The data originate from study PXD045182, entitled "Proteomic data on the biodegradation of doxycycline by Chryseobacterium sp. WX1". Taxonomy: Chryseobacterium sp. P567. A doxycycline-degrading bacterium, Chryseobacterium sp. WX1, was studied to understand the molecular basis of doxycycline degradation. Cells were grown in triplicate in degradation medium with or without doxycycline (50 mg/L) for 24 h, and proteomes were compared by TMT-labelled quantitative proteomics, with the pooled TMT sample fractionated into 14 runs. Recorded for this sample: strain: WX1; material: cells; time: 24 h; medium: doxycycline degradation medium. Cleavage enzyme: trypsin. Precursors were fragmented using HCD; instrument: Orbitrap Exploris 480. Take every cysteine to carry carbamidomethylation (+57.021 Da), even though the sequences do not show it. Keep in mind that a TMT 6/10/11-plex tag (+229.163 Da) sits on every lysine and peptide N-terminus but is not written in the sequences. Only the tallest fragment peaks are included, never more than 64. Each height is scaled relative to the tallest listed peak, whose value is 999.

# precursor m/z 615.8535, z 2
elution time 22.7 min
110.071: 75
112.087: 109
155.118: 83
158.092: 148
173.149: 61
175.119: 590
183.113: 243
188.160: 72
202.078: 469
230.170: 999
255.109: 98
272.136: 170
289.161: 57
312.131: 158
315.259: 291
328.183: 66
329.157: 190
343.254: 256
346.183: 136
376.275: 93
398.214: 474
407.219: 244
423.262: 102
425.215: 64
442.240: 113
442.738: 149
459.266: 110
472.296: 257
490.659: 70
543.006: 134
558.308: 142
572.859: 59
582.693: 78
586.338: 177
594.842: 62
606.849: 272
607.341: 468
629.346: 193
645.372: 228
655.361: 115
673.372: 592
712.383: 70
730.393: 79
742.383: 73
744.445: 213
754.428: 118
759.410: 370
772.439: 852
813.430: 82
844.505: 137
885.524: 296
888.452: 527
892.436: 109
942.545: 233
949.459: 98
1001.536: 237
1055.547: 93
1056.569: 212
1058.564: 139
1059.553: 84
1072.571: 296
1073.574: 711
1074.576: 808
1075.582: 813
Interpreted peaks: y1 (175.12); y2 (289.16); y3 (346.18); y4 (459.27); y6 (645.37); y7 (759.41); y8 (888.45); b1 (343.25); b2 (472.30); b3 (586.34); b4 (673.37); b5 (772.44); b6 (885.52); b7 (942.55); y1-NH3 (158.09); y2-NH3 (272.14); y3-NH3 (329.16); y4-NH3 (442.24); y7-NH3 (742.38); b4-H2O (655.36); b5-H2O (754.43); a1 (315.26); a5 (744.45); precursor-H2O^2 (606.85); precursor-NH3^2 (607.34); imm R-NH3 (112.09); tag ion (230.17)
Assignment: IENSVIGNR
Estimated confidence: 0.99
Theoretical neutral mass: 1229.6931 Da
Precursor mass error: -0.5 ppm
Cleavages seen: 8 of 8
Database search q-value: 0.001
Neutral mass: 1229.692 Da
Residues the ladder does not order: none